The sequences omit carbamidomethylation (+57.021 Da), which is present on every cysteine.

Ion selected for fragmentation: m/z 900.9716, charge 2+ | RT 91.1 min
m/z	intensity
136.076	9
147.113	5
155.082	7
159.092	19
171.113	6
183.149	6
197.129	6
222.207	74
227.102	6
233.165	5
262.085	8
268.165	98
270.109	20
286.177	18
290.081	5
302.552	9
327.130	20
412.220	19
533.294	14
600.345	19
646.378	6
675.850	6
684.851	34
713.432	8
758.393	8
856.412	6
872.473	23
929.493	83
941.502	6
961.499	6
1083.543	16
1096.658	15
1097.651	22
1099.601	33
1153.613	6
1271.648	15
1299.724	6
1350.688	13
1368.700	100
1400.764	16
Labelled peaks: no ion series assigned
Proposed sequence: unassigned
Neutral mass: 1799.929 Da

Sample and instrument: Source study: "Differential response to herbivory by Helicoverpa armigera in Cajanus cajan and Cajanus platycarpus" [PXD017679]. The specimen is from Cajanus cajan. Leaf proteomes of pod borer susceptible Cajanus cajan and resistant wild relative Cajanus platycarpus are compared after Helicoverpa armigera herbivory. The design likely includes control and herbivore-fed leaves at time points such as 96 h. Proteolysis was carried out with trypsin. Instrument for these spectra: Q Exactive HF.